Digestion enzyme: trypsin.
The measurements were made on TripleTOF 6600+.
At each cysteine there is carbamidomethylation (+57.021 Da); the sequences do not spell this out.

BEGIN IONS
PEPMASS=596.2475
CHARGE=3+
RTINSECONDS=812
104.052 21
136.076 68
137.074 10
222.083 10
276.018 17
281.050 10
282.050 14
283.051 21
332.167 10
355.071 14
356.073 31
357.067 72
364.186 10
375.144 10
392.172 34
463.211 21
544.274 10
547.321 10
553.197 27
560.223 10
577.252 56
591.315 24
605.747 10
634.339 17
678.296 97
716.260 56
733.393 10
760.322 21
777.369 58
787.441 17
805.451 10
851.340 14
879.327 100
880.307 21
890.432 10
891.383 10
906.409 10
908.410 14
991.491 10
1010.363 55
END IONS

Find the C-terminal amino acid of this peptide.
Arginine, symbol R.

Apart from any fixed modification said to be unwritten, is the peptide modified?
The answer is no.

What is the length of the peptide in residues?
Residues: 15.

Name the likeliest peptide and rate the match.
HGENDYYMVTNAGCR
Posterior probability: 99%

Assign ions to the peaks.
* 392.172 = y3
* 463.211 = y4
* 577.252 = y5
* 678.296 = y6
* 777.369 = y7
* 908.410 = y8
* 553.197 = b5
* 716.260 = b6
* 879.327 = b7
* 1010.363 = b8
* 605.747 = b10(2+)
* 375.144 = y3-NH3
* 560.223 = y5-NH3
* 891.383 = y8-NH3
* 332.167 = internal-MVT
* 104.052 = immonium M
* 136.076 = immonium Y

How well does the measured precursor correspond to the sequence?
The error is +0.4 ppm, given a calculated m/z of 596.2472.

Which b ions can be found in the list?
b5, b6, b7, b8 and b10.

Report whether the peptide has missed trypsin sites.
Zero.